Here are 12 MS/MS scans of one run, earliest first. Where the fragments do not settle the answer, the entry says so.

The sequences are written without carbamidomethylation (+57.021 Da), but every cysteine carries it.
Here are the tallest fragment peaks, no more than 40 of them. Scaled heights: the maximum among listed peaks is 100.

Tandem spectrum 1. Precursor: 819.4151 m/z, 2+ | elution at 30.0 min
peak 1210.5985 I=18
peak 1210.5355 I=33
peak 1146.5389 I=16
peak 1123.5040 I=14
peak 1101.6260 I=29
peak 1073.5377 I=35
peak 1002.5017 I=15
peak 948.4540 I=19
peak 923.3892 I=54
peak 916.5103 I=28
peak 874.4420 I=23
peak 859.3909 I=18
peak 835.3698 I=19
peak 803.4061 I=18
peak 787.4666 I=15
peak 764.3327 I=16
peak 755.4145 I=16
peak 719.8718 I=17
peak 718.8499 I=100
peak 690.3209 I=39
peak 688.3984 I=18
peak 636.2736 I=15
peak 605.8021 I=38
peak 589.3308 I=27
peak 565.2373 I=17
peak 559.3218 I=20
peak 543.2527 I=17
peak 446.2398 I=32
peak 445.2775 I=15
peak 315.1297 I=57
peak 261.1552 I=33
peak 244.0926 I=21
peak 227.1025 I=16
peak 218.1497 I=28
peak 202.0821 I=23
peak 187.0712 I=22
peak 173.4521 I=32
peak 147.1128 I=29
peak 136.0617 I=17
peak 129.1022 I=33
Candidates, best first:
#1 GADYEGKEVVGSNIAK with an M+1 precursor [99%]
Measured neutral mass: 1636.816 Da (M+1 peak)
Identified fragments:
129.1022	y1-H2O
1101.6260	y11
147.1128	y1
916.5103	y9
218.1497	y2
589.3308	y6
244.0926	b3
688.3984	y7
787.4666	y8
445.2775	y4

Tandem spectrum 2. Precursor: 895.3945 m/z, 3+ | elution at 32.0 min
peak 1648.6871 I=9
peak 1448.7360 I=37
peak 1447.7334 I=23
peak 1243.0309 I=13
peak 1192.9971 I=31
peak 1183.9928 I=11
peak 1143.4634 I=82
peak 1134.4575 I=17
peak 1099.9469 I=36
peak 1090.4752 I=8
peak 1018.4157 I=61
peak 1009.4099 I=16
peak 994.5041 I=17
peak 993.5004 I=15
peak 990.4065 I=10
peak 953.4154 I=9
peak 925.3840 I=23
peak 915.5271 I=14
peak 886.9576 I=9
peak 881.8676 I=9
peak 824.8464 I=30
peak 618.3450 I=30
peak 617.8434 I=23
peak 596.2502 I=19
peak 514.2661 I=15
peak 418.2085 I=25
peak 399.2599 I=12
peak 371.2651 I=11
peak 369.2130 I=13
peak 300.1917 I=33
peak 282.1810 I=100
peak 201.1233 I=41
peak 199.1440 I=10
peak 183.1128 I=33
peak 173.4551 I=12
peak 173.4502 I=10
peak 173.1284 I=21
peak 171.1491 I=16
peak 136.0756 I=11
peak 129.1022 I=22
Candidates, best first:
#1 VTVVSYGESNPACTEHNKDCW[+15.9949]SK [75%]
Measured neutral mass: 2683.162 Da
Identified fragments:
282.1810	b3-H2O
1143.4634	y19^2
1018.4157	y17^2
201.1233	b2
1099.9469	y18^2
300.1917	b3
183.1128	b2-H2O
1192.9971	y20^2
824.8464	y13^2
418.2085	y3-H2O
925.3840	y15^2
129.1022	y1-H2O
173.1284	a2
596.2502	y4
1134.4575	y19-H2O^2
171.1491	int(VV-CO)
1009.4099	y17-H2O^2
399.2599	b4
1183.9928	y20-H2O^2
136.0756	Y immonium
371.2651	a4
199.1440	int(VV)
1648.6871	y13
953.4154	y7
881.8676	y14^2
1090.4752	y8

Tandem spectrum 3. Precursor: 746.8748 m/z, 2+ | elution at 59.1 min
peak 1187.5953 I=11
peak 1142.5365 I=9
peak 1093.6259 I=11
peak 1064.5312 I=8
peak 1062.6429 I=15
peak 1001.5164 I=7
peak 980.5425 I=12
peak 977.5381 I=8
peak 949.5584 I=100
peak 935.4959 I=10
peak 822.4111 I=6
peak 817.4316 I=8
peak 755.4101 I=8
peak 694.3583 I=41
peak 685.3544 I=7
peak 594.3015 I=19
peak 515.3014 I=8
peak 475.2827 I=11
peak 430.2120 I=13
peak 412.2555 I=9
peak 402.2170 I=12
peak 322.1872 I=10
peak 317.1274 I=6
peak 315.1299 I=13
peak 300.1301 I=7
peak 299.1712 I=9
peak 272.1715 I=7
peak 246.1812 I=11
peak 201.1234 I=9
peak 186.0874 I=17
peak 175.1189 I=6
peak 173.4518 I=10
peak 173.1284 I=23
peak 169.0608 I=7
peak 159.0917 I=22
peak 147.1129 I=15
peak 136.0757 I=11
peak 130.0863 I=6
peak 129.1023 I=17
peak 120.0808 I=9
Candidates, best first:
#1 GQEIELQGSIDFR with an M+1 precursor [99%]
Measured neutral mass: 1491.735 Da (M+1 peak)
Identified fragments:
694.3583	y6
186.0874	b2
315.1299	b3
935.4959	y8
322.1872	y2
299.1712	int(LQG)
120.0808	F immonium
1064.5312	y9
169.0608	b2-NH3
822.4111	y7
175.1189	y1

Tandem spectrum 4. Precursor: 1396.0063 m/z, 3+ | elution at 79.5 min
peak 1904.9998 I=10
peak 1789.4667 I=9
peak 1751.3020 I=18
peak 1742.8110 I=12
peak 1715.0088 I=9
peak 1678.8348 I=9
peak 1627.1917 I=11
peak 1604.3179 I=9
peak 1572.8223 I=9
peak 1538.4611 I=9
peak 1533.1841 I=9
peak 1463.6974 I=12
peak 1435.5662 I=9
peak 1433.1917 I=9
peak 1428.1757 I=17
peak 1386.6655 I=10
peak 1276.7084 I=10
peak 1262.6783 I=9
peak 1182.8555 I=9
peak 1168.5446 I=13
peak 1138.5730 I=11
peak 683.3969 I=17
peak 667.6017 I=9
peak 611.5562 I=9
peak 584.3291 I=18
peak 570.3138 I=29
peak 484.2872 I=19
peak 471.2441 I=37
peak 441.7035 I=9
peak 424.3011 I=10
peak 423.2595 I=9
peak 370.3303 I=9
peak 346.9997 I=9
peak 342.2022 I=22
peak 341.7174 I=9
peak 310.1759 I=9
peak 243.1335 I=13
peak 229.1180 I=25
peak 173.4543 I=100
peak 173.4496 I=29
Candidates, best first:
#1 VELEVLPAYMNAPDAMADDAIEIHPGTPNVYFTN[+0.9840]HISK with an M+2 precursor [25%]
#2 VELEVLPAYMN[+0.9840]APDAMADDAIEIHPGTPNVYFTNHISK with an M+2 precursor [20%]
#3 VELEVLPAYMNAPDAMADDAIEIHPGTPN[+0.9840]VYFTNHISK with an M+2 precursor [15%]
Measured neutral mass: 4184.997 Da (M+2 peak)
Identified fragments (first sequence):
471.2441	b4
570.3138	b5
229.1180	b2
342.2022	b3
484.2872	y4
1751.3020	y32^2
683.3969	b6
1742.8110	b32^2

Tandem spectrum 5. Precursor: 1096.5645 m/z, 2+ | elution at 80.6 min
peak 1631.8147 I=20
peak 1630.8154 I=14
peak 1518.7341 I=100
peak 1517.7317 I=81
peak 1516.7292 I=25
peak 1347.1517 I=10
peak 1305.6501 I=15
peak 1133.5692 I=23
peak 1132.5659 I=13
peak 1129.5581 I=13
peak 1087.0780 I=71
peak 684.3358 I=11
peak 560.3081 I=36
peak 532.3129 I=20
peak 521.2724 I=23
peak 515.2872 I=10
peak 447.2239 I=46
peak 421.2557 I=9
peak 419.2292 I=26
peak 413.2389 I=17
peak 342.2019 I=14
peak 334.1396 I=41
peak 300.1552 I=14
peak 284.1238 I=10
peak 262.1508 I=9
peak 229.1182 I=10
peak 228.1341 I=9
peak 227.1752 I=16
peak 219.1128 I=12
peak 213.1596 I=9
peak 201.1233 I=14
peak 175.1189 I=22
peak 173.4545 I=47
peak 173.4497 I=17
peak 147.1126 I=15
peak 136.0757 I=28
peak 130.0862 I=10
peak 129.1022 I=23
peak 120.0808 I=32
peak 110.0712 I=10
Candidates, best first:
#1 FADIILPDATPLEQEDFVR with an M+3 precursor [90%]
Measured neutral mass: 2191.114 Da (M+3 peak)
Identified fragments:
1518.7341	y13 2nd isotope
1517.7317	y13 isotope
447.2239	b4
334.1396	b3
560.3081	b5
120.0808	F immonium
419.2292	a4
1516.7292	y13
1133.5692	y9 isotope
175.1189	y1
532.3129	a5
413.2389	int(ADII)
342.2019	int(DII)
300.1552	int(ADI)
1132.5659	y9
219.1128	b2
284.1238	int(PDA)
421.2557	y3

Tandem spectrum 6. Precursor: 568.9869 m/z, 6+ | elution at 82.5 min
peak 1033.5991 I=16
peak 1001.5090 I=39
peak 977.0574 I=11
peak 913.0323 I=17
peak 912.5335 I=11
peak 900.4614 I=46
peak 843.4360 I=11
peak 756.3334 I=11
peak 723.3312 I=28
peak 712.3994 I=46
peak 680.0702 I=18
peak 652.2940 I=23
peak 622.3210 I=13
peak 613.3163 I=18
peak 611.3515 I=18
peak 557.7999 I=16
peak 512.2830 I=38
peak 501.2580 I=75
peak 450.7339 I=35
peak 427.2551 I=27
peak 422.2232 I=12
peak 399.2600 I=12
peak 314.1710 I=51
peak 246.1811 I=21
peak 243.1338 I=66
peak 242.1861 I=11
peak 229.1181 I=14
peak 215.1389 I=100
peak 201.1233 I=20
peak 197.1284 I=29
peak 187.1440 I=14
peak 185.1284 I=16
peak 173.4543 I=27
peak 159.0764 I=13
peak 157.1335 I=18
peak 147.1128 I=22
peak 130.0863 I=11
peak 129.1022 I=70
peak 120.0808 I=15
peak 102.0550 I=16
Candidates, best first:
#1 IEAIIKPFKLEEVKDALAGVEITGMTVHEVK with an M+1 precursor [99%]
Measured neutral mass: 3407.878 Da (M+1 peak)
Identified fragments:
215.1389	a2
501.2580	y9^2
129.1022	y1-H2O
243.1338	b2
314.1710	b3
900.4614	y8
712.3994	y6
1001.5090	y9
512.2830	y4
450.7339	y8^2
427.2551	b4
147.1128	y1
246.1811	y2
201.1233	int(TV)
613.3163	y11-H2O^2
157.1335	int(AI-CO)
611.3515	y5
913.0323	b16^2
1033.5991	b19^2
102.0550	E immonium
185.1284	int(AI)
557.7999	y10^2
120.0808	F immonium
229.1181	int(EV)
622.3210	y11^2
159.0764	int(TG)
399.2600	a4
422.2232	y7^2
843.4360	y7
242.1861	int(IK)
130.0863	y1-NH3

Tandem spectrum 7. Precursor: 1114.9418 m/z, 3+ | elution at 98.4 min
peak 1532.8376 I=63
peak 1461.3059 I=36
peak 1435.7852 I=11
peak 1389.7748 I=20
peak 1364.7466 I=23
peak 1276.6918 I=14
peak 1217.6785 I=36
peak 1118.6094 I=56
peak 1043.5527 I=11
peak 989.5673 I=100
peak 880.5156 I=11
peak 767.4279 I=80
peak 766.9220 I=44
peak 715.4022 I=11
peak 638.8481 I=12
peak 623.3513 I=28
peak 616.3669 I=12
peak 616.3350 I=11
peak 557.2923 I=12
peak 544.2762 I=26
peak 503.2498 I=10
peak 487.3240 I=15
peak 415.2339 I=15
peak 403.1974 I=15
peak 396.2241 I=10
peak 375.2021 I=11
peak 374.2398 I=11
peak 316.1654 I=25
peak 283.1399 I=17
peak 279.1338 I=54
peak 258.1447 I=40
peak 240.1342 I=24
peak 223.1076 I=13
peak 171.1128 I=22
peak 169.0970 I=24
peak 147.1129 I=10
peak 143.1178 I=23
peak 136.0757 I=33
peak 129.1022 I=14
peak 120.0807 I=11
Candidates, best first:
#1 GISYPNALNLPIKAEDIPAFVEPYLELVQK with an M+1 precursor [90%]
Measured neutral mass: 3341.804 Da (M+1 peak)
Identified fragments:
989.5673	y8
767.4279	y13^2 isotope
1532.8376	y13
1118.6094	y9
766.9220	y13^2
258.1447	b3
1461.3059	y26^2
1217.6785	y10
136.0757	Y immonium
623.3513	int(PNALNL)
544.2762	int(PAFVE)
316.1654	int(PAF)
169.0970	int(PA)
240.1342	b3-H2O
1364.7466	y11
143.1178	a2
171.1128	b2
283.1399	int(PNA)
415.2339	int(PAFV)
403.1974	b4-H2O
487.3240	y4
129.1022	y1-H2O
616.3669	y5
1435.7852	y12
1043.5527	b10
715.4022	int(PYLELV)
616.3350	int(PYLEL)
120.0807	F immonium
374.2398	y3
503.2498	int(EPYL)
147.1129	y1
396.2241	int(PNAL)

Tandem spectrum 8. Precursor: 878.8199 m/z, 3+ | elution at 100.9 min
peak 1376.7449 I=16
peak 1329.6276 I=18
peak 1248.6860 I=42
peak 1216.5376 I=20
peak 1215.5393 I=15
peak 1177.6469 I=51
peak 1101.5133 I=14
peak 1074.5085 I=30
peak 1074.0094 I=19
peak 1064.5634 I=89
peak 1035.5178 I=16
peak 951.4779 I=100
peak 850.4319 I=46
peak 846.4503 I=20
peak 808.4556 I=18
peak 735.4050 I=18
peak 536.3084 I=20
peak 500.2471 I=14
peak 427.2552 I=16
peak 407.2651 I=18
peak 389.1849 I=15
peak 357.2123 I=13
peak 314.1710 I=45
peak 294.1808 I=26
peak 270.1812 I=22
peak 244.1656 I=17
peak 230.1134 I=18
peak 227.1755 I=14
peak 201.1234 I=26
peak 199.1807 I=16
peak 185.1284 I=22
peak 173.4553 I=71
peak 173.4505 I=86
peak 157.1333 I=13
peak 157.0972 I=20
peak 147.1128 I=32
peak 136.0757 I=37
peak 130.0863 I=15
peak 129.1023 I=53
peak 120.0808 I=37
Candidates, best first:
#1 GVLSSTLSVIATQQALLTDQAELFK with an M+1 precursor [99%]
Measured neutral mass: 2633.438 Da (M+1 peak)
Identified fragments:
951.4779	y8
1064.5634	y9
129.1023	a2
1177.6469	y10
850.4319	y7
314.1710	int(AEL)
1248.6860	y11
120.0808	F immonium
147.1128	y1
294.1808	y2
201.1234	int(LS)
185.1284	int(IA)
270.1812	b3
157.0972	b2
536.3084	y4
407.2651	y3
230.1134	int(TQ)
735.4050	y6
199.1807	int(LL-CO)
1376.7449	y12
130.0863	y1-NH3
227.1755	int(LL)
357.2123	b4
157.1333	int(IA-CO)

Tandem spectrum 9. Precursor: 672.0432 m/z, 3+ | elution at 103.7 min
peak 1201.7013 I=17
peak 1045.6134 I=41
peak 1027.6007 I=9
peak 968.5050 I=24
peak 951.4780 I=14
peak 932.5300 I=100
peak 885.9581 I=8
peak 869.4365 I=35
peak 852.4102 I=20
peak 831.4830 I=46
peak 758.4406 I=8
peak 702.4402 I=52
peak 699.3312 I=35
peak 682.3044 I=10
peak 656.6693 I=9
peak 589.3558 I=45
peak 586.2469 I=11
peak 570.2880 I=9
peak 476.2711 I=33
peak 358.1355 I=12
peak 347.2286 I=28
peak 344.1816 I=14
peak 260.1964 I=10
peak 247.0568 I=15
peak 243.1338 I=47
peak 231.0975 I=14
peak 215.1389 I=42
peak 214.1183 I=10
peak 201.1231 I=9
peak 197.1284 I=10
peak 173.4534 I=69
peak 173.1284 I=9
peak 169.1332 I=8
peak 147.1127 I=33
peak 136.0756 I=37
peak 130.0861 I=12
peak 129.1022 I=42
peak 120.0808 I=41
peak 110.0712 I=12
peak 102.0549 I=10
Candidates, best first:
#1 IEVNNELGVLTELLESIK with an M+1 precursor [99%]
Measured neutral mass: 2013.108 Da (M+1 peak)
Identified fragments:
932.5300	y8
702.4402	y6
243.1338	b2
831.4830	y7
589.3558	y5
215.1389	a2
129.1022	y1-H2O
1045.6134	y9
699.3312	b6
869.4365	b8
147.1127	y1
476.2711	y4
347.2286	y3
968.5050	b9
852.4102	b8-NH3
1201.7013	y11
231.0975	int(TE)
951.4780	b9-NH3
344.1816	int(LTE)
358.1355	int(NNE)
130.0861	y1-NH3
682.3044	b6-NH3
214.1183	int(VN)
102.0549	E immonium
260.1964	y2
1027.6007	y9-H2O
570.2880	b5
201.1231	int(SI)
173.1284	int(SI-CO)

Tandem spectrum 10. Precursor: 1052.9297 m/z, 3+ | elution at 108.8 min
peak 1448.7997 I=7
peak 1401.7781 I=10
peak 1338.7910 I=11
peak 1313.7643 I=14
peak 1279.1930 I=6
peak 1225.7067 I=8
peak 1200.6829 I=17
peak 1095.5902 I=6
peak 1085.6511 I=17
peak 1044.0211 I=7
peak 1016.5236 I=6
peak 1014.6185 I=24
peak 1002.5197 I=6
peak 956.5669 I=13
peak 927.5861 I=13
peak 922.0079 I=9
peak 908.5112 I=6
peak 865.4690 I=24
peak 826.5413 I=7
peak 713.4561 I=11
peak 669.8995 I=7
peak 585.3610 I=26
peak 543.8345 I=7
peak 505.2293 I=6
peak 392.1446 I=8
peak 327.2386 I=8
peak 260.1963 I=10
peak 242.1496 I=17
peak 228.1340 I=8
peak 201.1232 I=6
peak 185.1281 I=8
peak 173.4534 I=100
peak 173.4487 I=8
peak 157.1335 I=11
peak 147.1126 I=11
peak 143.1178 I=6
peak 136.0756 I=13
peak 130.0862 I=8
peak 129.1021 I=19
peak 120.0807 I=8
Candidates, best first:
#1 ALGLFANLRPTAIFDELLDASTLKPEVLK with an M+1 precursor [99%]
Measured neutral mass: 3155.767 Da (M+1 peak)
Identified fragments:
585.3610	y5
865.4690	b16^2
1014.6185	y9
129.1021	y1-H2O
1085.6511	y10
242.1496	b3
1200.6829	y11
1313.7643	y12
956.5669	b9
927.5861	y8
157.1335	a2
713.4561	y6
147.1126	y1
1338.7910	b13
260.1963	y2
922.0079	b17^2
120.0807	F immonium
130.0862	y1-NH3
392.1446	int(FDE)
185.1281	b2
228.1340	int(NL)
1225.7067	b12
669.8995	b13^2
1448.7997	b27^2
826.5413	y7
505.2293	int(IFDE)

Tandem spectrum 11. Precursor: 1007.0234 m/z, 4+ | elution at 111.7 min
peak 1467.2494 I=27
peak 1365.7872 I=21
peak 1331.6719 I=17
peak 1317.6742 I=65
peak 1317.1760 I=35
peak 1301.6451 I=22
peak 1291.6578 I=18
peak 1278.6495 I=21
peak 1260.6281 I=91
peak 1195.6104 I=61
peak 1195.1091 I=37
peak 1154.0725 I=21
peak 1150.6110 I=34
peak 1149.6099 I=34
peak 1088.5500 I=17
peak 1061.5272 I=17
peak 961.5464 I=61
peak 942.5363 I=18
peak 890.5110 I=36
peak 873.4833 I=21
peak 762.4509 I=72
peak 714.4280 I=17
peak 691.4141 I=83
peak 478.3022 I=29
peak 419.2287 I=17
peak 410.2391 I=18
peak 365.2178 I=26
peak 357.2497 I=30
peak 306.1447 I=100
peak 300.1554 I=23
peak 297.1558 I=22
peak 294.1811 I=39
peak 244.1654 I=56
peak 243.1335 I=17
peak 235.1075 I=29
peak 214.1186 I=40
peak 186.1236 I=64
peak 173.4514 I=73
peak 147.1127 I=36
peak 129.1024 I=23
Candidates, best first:
#1 NVTIGEQIFQGHFPGHPIYPGVMILEGMAQAGGVLAFK with an M+1 precursor [90%]
Measured neutral mass: 4024.064 Da (M+1 peak)
Identified fragments:
1260.6281	b23^2
691.4141	y7
762.4509	y8
1317.6742	b24^2 isotope
186.1236	a2
961.5464	y10
1195.6104	b22^2 isotope
214.1186	b2
294.1811	y2
1195.1091	b22^2
147.1127	y1
890.5110	y9
1317.1760	b24^2
1149.6099	y12
1150.6110	y12 isotope
478.3022	y4
365.2178	y3
129.1024	y1-H2O
300.1554	int(IGE)
297.1558	b3-H2O
1278.6495	y13
873.4833	y9-NH3
410.2391	b4-H2O
243.1335	int(LE)

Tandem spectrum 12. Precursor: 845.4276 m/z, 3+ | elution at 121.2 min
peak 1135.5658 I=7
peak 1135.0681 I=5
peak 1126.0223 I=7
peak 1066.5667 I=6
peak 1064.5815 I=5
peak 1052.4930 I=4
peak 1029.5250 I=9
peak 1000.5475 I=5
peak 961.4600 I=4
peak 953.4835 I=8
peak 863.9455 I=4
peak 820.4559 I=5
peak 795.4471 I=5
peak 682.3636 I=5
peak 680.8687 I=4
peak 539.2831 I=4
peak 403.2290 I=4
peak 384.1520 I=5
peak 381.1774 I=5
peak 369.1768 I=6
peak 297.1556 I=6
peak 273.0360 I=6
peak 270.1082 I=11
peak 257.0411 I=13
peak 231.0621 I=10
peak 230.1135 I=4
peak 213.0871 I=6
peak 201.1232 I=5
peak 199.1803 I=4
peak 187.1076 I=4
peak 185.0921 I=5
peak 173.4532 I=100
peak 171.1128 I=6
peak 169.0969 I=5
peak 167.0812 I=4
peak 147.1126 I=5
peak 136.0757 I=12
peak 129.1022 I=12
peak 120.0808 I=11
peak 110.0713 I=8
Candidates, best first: none found
Measured neutral mass: 2533.261 Da

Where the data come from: The study covers Sulfurospirillum multivorans and Sulfurospirillum cavolei NBRC 109482. Conditions of this sample: material: cells; extract: crude extract, short SDS gel cleanup. Digestion protease: trypsin. MS instrument: Orbitrap Fusion | fragmentation: HCD.